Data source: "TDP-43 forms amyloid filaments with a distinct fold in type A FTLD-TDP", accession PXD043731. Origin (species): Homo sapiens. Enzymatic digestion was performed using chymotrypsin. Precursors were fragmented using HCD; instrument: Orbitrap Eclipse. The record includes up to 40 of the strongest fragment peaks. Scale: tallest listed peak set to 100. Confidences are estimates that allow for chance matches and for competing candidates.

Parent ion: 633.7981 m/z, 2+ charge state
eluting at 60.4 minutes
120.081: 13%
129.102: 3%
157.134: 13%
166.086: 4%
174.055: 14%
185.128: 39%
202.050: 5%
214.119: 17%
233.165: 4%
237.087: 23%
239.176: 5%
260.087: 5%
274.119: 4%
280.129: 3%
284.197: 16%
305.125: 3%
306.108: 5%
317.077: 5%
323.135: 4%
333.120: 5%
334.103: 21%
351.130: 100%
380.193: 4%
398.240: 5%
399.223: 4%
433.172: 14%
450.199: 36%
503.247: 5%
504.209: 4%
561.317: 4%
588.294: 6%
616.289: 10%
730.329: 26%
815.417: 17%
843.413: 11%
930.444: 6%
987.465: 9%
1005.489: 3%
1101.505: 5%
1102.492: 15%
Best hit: RC(+57.02)EGINISGNF
Estimated probability: 99%
Modified residues: carbamidomethylation on C2; Explained intensity: 22%; Backbone bonds with an ion: 6 of 10; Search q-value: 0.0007; Source protein: Large ribosomal subunit protein uL13 (RPL13A, P40429); Position in protein: 37-47; Taxon: Homo sapiens
Fragment assignments:
b6 730.33
a7 815.42
immonium F 120.08
b7 843.41
b5 616.29
b9 987.47
b8 930.44
a5 588.29
b10 1101.51
y1 166.09
y2 280.13